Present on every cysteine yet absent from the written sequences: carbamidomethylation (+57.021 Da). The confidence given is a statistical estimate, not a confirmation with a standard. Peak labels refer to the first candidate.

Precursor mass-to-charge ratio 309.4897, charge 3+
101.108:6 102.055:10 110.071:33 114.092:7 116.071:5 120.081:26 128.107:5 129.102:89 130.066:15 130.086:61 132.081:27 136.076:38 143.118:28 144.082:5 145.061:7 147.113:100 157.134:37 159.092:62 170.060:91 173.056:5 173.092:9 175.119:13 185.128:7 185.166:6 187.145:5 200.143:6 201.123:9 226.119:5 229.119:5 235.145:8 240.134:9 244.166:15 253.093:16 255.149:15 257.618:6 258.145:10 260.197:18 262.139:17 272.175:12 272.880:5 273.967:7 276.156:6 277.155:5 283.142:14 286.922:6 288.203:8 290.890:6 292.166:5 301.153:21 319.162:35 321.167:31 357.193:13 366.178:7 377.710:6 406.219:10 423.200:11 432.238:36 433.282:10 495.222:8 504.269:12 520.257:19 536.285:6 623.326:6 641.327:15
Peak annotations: [(147.113, "y1 +K"), (276.156, "y2 +E"), (504.269, "y4 +DL"), (641.327, "y5 +H"), (321.167, "y5++"), (377.710, "y6++ +L"), (406.219, "y7++ +G"), (173.056, "b2 +N[Deamidated]G"), (423.200, "b4 +LH"), (129.102, "y1-H2O"), (130.086, "y1-NH3"), (130.066, "y2-NH3++"), (145.061, "a2"), (258.145, "a3"), (366.178, "int(LHD)"), (495.222, "int(HDLE)"), (101.108, "immonium K"), (102.055, "immonium E"), (110.071, "immonium H")]
Matches: {"N[Deamidated]GLHDLEK": "99%"}
Modified residues: deamidation on N1 | Cleavages seen: 6 of 7 | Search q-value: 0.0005 | From protein: (S)-3-amino-2-methylpropionate transaminase (A0A8R2ASE3) | Location: 402-409 | Organism: Bombyx mori | Observed mass: 925.447 Da

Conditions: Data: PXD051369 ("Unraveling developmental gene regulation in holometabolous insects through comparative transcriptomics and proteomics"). The specimen is from Bombyx mori. Recorded for this sample: material: whole animal; time: egg, freshly laid (white); stage: egg. The protease used was trypsin. Measured on Orbitrap Exploris 480 (HCD).